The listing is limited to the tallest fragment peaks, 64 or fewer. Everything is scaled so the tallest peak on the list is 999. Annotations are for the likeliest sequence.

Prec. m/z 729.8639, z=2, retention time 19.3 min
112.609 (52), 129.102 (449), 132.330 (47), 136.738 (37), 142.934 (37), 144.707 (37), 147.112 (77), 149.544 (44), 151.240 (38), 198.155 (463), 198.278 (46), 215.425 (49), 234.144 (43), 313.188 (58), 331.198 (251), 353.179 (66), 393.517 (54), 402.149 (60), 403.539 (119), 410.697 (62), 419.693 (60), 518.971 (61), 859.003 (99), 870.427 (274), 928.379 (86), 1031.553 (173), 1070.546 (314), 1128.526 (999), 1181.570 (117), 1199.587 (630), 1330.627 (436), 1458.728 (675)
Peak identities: no ion series assigned
Interpretation: unassigned
Neutral mass: 1457.713 Da

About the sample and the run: Species: Schistosoma mansoni. Sample conditions: material: esophageal fragment of adult worm; time: adult, 45 days after mouse infection. Enzymatic digestion was performed using trypsin. Instrument | Q Exactive HF.